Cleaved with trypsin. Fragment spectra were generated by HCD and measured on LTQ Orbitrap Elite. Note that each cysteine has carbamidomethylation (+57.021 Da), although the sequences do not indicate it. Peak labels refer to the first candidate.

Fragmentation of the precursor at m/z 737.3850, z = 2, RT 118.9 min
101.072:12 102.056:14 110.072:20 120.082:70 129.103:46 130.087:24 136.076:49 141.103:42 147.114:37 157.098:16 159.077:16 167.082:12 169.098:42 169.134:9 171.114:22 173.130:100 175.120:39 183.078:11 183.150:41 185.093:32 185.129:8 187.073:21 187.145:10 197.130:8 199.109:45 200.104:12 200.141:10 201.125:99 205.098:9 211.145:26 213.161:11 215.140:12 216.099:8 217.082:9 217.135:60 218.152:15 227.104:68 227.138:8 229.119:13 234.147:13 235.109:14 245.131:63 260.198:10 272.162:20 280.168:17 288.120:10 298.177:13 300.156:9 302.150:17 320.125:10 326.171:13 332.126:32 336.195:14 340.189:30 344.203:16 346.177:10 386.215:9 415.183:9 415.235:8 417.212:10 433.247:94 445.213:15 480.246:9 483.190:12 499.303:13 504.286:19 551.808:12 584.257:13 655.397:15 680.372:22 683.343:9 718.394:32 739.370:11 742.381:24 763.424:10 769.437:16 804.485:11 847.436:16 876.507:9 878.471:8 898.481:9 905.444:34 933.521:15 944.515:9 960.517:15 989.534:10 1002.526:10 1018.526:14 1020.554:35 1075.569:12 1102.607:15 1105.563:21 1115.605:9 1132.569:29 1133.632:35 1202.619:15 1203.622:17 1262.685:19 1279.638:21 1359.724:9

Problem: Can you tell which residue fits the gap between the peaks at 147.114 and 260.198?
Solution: The spacing of 113.084 matches leucine or isoleucine (L/I), whose residue mass is 113.084.

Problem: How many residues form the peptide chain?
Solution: Length: 13 residues.

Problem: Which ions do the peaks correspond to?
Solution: 147.114 [y1 +K], 260.198 [y2 +I], 742.381 [y6], 905.444 [y7 +Y], 1018.526 [y8 +I], 1105.563 [y9 +S], 1202.619 [y10 +P], 201.125 [b2 +SL], 272.162 [b3 +A], 129.103 [y1-H2O], 130.087 [y1-NH3], 173.130 [a2], 280.168 [int(PSI-H2O)], 298.177 [int(PSI)], 320.125 [int(GFD)], 483.190 [int(YGFD)], 120.082 [F immonium], 136.076 [Y immonium], 1203.622 [y10 isotope]

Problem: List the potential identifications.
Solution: SLAPSIYGFDYIK
Certainty: high, 90%
Likely interfering peptide: AQPIDEEVSLDIENGVINPR [z=3] - 175.120 [y1], 200.104 [b2], 386.215 [y3], 499.303 [y4], 655.397 [y6], 769.437 [y7], 898.481 [y8]